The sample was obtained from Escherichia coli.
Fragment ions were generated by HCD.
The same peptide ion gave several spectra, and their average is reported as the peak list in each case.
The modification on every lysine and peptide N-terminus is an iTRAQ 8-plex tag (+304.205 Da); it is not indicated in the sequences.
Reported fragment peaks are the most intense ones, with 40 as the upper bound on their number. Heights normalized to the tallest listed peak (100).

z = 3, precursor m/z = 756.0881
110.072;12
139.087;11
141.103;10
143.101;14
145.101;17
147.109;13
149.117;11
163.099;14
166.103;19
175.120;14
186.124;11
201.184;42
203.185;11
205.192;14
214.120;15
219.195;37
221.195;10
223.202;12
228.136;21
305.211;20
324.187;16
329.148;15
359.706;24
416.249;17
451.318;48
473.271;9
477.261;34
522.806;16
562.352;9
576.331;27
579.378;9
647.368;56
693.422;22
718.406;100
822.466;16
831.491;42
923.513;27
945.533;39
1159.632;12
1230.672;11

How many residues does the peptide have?
Residue count: 16.

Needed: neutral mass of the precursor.
2265.242 Da, calculated as (m/z − 1.00728) × 3.

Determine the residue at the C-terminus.
Lysine, K.

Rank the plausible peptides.
GDVAALNVDALTENQK
Confidence in the match: secure, 99%

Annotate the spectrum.
| m/z | ion |
|---|---|
| 451.318 | y1 +K |
| 579.378 | y2 +Q |
| 693.422 | y3 +N |
| 822.466 | y4 +E |
| 923.513 | y5 +T |
| 477.261 | b2 +GD |
| 576.331 | b3 +V |
| 647.368 | b4 +A |
| 718.406 | b5 +A |
| 831.491 | b6 +L |
| 945.533 | b7 +N |
| 1159.632 | b9 +VD |
| 1230.672 | b10 +A |
| 562.352 | y2-NH3 |
| 186.124 | internal NV-CO |
| 214.120 | internal NV |
| 228.136 | internal LN |
| 329.148 | internal NVD |
| 305.211 | whole tag |

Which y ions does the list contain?
y1, y2, y3, y4 and y5.

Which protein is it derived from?
Leucine--tRNA ligase (leuS, P07813), residues 684 to 699.

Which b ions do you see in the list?
b2, b3, b4, b5, b6, b7, b9 and b10.

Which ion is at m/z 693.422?
The signal at m/z 693.422 is annotated y3: the last 3 residues (NQK), charge 1+.